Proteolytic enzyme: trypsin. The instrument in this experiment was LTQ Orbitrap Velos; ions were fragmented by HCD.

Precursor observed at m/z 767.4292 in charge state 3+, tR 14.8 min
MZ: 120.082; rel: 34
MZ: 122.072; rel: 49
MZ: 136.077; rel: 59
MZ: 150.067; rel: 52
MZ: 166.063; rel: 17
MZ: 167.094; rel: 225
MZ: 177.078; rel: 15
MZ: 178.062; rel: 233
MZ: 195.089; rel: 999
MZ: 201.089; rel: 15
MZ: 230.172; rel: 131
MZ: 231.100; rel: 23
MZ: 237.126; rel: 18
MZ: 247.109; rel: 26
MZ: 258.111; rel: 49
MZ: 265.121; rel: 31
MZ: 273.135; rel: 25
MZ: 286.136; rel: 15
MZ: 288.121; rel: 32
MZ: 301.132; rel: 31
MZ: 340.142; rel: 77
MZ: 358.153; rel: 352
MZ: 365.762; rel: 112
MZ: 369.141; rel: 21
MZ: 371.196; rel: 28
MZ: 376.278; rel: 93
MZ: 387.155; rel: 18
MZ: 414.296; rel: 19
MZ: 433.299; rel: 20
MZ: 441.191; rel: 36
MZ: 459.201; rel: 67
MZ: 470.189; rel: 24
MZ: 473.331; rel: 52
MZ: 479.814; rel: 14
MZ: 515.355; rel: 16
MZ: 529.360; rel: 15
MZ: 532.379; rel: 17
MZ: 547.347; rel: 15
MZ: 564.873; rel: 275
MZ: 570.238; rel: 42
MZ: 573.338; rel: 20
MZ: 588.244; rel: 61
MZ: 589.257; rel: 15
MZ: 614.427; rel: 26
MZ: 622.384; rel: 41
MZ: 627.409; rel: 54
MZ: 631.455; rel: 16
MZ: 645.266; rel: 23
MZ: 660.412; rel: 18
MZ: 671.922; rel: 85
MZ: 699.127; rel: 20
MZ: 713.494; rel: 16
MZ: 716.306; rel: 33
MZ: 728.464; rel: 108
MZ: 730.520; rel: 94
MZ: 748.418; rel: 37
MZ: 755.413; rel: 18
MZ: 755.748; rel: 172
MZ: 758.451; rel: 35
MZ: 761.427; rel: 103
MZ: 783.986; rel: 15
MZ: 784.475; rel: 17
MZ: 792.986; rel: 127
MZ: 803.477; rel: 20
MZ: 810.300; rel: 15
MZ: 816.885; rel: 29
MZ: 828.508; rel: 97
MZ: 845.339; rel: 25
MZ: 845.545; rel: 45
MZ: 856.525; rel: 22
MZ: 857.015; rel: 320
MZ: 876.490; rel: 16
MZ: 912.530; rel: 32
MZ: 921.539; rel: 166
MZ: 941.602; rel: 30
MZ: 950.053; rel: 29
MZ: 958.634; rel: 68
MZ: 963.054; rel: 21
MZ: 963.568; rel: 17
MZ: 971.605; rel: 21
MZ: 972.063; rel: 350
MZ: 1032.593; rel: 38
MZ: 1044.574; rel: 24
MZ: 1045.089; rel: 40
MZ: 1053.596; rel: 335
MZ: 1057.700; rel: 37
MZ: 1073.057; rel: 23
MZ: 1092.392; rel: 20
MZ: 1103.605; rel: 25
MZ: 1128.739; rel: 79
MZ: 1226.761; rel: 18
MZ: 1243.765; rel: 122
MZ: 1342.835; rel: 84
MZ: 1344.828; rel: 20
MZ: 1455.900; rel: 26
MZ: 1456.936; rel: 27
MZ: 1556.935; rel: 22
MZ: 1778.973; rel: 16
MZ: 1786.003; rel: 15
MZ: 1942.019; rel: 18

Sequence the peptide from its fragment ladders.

The precursor's neutral mass is 2299.266 Da, given m/z 767.4292 and charge 3+.

The y-ion series, read from the C-terminus, with a start of 19.018 (water plus a proton):
y1 376.278: +357.260 = K(+229.16)
y2 532.379: +156.101 = R
y3 631.455: +99.076 = V
y4 730.520: +99.065 = V
y5 845.545: +115.025 = D
y6 958.634: +113.089 = L/I
y7 1057.700: +99.066 = V
y8 1128.739: +71.039 = A
y9 1243.765: +115.026 = D
y10 1342.835: +99.070 = V
MH+ minus the last y ion: 957.44 = residues left unassigned

The b ladder begins at 1.007 (a proton) and is read from the N-terminus:
b2 195.089: +194.082 = a gap that may be G + H (this step gives no order)
b3 358.153: +163.064 = Y
b4 459.201: +101.048 = T
b5 588.244: +129.043 = E
b6 645.266: +57.022 = G
b7 716.306: +71.040 = A
b8 845.339: +129.033 = E

The complement of y 1342.835 lies 113.11 from b 845.339: L/I

Combined: <gap 194.082>YTEGAELVDAVLDVVRK[+229.1629]. These steps give only the mass of each gap. L is written for L/I.

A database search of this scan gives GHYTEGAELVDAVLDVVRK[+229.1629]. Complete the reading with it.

- GH: calculated 194.080, observed 194.082
Total: 2299.238 Da calculated, 2299.266 Da from the precursor.

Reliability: 0.99
Explained peaks: 195.089 b2; 358.153 b3; 972.063 y16²⁺; 1053.596 y17²⁺; 857.015 y14²⁺; 564.873 y8²⁺; 167.094 a2; 921.539 y15²⁺; 230.172 intact tag; 792.986 y12²⁺; 1243.765 y9; 365.762 y4²⁺; 728.464 y11²⁺; 761.427 p-H2O³⁺; 828.508 y13²⁺; 730.520 y4; 376.278 y1; 671.922 y10²⁺; 1342.835 y10; 1128.739 y8; 340.142 b3-H2O; 958.634 y6; 459.201 b4; 588.244 b5; 136.077 immonium Y; 258.111 int. EGA; 845.545 y5; 570.238 b5-H2O; 622.384 y9²⁺; 1045.089 y17-NH3²⁺; 1057.700 y7; 748.418 y18³⁺; 441.191 b4-H2O; 716.306 b7; 912.530 y15-H2O²⁺; 288.121 int. TEG; 301.132 int. HY; 265.121 int. YT; 941.602 y6-NH3; 371.196 int. GAEL; 614.427 y3-NH3; 247.109 int. YT-H2O; 273.135 int. HY-CO; 845.339 b8; 645.266 b6; 231.100 int. TE; 963.054 y16-H2O²⁺; 237.126 int. YT-CO; 387.155 int. EGAE; 784.475 y12-NH3²⁺; 532.379 y2; 515.355 y2-NH3; 713.494 y4-NH3; 631.455 y3; 201.089 int. AE; 529.360 y7²⁺; 783.986 y12-H2O²⁺; 177.078 b2-H2O; 479.814 y6²⁺